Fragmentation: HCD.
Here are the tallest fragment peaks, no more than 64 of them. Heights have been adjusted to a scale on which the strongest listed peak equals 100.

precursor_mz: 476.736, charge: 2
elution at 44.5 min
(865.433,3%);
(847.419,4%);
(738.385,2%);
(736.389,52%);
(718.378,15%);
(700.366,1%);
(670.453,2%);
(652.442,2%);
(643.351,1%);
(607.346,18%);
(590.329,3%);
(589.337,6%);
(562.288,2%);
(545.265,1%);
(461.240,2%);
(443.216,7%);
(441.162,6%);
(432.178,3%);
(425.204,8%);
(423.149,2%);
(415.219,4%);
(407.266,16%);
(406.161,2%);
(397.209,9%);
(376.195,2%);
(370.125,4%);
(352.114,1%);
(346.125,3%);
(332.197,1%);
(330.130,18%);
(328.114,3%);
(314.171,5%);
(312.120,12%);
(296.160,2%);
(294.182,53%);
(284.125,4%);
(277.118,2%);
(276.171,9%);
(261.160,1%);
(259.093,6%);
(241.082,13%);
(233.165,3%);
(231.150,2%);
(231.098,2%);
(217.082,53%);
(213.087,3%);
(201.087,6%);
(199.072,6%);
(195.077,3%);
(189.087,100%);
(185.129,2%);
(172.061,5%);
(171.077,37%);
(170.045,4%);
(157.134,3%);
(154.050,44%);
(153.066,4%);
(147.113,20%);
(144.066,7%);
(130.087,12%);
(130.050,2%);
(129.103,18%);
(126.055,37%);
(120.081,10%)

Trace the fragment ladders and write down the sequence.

Neutral mass 951.457 Da (precursor m/z 476.736, 2+).

y series (read from the C-terminus; start 19.018, water plus a proton):
y1 147.113: +128.095 = K
y2 294.182: +147.069 = F
y3 407.266: +113.084 = L/I
y5 607.346: +200.080 = a gap consistent with A + E
y6 736.389: +129.043 = E
y7 865.433: +129.044 = E
What remains between the final y ion and the whole peptide (MH+)? 87.03 = S

b ions read from the N-terminal end; the starting point is a proton (1.007):
b2 217.082: +216.075 = a gap consistent with D + T, or E + S
b3 346.125: +129.043 = E

Combined: SEE[200.080 Da]LFK. These steps give only the mass of each gap. Mass does not tell L from I, so L stands for either.

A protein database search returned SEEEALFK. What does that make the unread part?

EA weighs 200.080, for the gap of 200.080.
Whole peptide: calculated 951.455 Da, measured 951.457.

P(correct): 99%
Peak annotations:
immonium F	120.081
y(1)-H2O	129.103
y(1)-NH3	130.087
y(1)	147.113
int AL-CO	157.134
int AL	185.129
a(2)	189.087
b(2)-H2O	199.072
int EA	201.087
b(2)	217.082
int EE-CO	231.098
int LF-CO	233.165
int EE-H2O	241.082
int EE	259.093
int LF	261.160
y(2)-H2O	276.171
y(2)	294.182
int EAL-H2O	296.160
int EEA-H2O	312.120
int EAL	314.171
b(3)-H2O	328.114
int EEA	330.130
int ALF	332.197
b(3)	346.125
y(3)	407.266
int EEAL	443.216
int EALF	461.240
y(5)-H2O	589.337
y(5)	607.346
y(6)-H2O	718.378
y(6)	736.389
y(7)-H2O	847.419
y(7)	865.433